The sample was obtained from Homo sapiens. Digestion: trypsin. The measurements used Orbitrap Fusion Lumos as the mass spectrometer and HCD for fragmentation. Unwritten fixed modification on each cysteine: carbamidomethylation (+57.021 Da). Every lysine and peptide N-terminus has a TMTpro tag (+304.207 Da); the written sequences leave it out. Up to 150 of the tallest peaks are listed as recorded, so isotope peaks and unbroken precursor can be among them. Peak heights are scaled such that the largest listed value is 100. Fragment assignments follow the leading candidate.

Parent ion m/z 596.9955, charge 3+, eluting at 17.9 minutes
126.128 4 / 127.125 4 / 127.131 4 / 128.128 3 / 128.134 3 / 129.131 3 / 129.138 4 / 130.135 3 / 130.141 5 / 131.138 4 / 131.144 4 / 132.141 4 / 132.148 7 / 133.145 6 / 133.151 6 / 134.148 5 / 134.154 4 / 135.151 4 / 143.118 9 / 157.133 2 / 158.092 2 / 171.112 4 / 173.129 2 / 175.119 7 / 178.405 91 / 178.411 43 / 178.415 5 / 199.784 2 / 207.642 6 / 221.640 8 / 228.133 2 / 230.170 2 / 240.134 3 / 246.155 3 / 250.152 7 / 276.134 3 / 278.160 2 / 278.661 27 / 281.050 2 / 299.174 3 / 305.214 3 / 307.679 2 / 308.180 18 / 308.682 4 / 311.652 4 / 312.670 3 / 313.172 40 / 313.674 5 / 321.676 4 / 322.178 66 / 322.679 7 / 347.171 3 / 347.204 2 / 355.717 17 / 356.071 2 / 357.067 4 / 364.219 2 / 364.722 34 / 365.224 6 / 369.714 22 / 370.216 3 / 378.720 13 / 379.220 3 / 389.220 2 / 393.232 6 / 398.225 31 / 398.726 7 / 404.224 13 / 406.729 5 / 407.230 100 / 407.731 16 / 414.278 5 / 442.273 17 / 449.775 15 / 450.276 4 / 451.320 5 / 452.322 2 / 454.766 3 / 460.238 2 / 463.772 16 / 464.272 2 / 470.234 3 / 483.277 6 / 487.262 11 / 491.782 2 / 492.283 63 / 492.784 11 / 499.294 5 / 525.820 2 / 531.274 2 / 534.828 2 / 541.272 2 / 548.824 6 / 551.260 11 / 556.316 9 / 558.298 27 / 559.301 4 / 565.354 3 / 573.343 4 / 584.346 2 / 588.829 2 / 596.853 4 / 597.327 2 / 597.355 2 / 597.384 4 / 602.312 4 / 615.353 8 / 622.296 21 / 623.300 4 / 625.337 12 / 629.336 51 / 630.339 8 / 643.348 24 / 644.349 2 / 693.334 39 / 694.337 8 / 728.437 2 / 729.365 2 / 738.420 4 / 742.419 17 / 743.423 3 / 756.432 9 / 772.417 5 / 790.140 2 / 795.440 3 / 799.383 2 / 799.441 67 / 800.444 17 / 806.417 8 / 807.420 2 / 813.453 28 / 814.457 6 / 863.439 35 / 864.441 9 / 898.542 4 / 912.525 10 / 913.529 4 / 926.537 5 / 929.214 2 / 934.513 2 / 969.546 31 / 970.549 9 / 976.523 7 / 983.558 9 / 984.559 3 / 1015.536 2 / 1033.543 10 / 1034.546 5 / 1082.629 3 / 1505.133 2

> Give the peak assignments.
[(126.128, "tag reporter"), (127.125, "tag reporter"), (127.131, "tag reporter"), (128.128, "tag reporter"), (128.134, "tag reporter"), (129.131, "tag reporter"), (129.138, "tag reporter"), (130.135, "tag reporter"), (130.141, "tag reporter"), (131.138, "tag reporter"), (131.144, "tag reporter"), (132.141, "tag reporter"), (132.148, "tag reporter"), (133.145, "tag reporter"), (133.151, "tag reporter"), (134.148, "tag reporter"), (134.154, "tag reporter"), (135.151, "tag reporter"), (143.118, "LG-CO internal"), (158.092, "y(1)-NH3"), (171.112, "LG internal"), (175.119, "y(1)"), (221.640, "b(1)^2+"), (228.133, "GLG internal"), (246.155, "y(2)"), (250.152, "b(2)^2+"), (276.134, "y(5)^2+"), (278.661, "b(3)^2+"), (305.214, "whole tag"), (311.652, "y(6)^2+"), (313.172, "b(4)-H2O^2+"), (313.674, "b(4)-H2O^2+ iso1"), (322.178, "b(4)^2+"), (322.679, "b(4)^2+ iso1"), (347.171, "y(7)^2+"), (347.204, "y(3)"), (369.714, "b(5)-H2O^2+"), (370.216, "b(5)-H2O^2+ iso1"), (378.720, "b(5)^2+"), (379.220, "b(5)^2+ iso1"), (398.225, "b(6)-H2O^2+"), (398.726, "b(6)-H2O^2+ iso1"), (404.224, "y(4)"), (407.230, "b(6)^2+"), (407.731, "b(6)^2+ iso1"), (414.278, "a(1)"), (442.273, "b(1)"), (454.766, "b(7)-H2O^2+"), (463.772, "b(7)^2+"), (464.272, "b(7)^2+ iso1"), (483.277, "b(8)-H2O^2+"), (487.262, "y(5)-CH4SO"), (492.283, "b(8)^2+"), (492.784, "b(8)^2+ iso1"), (499.294, "b(2)"), (548.824, "b(9)^2+"), (551.260, "y(5)"), (556.316, "b(3)"), (558.298, "y(6)-CH4SO"), (559.301, "y(6)-CH4SO iso1"), (584.346, "b(10)^2+"), (615.353, "a(4)"), (622.296, "y(6)"), (623.300, "y(6) iso1"), (625.337, "b(4)-H2O"), (629.336, "y(7)-CH4SO"), (630.339, "y(7)-CH4SO iso1"), (643.348, "b(4)"), (644.349, "b(4) iso1"), (693.334, "y(7)"), (694.337, "y(7) iso1"), (728.437, "a(5)"), (738.420, "b(5)-H2O"), (742.419, "y(8)-CH4SO"), (743.423, "y(8)-CH4SO iso1"), (756.432, "b(5)"), (772.417, "b(14)^2+"), (795.440, "b(6)-H2O"), (799.441, "y(9)-CH4SO"), (800.444, "y(9)-CH4SO iso1"), (806.417, "y(8)"), (807.420, "y(8) iso1"), (813.453, "b(6)"), (814.457, "b(6) iso1"), (863.439, "y(9)"), (864.441, "y(9) iso1"), (898.542, "a(7)"), (912.525, "y(10)-CH4SO"), (913.529, "y(10)-CH4SO iso1"), (926.537, "b(7)"), (969.546, "y(11)-CH4SO"), (970.549, "y(11)-CH4SO iso1"), (976.523, "y(10)"), (983.558, "b(8)"), (984.559, "b(8) iso1"), (1015.536, "y(11)-H2O"), (1033.543, "y(11)"), (1034.546, "y(11) iso1"), (1082.629, "y(12)-CH4SO")]

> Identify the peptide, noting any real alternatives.
HGGSLGLGLAAM(+15.99)GTAR, probability 99%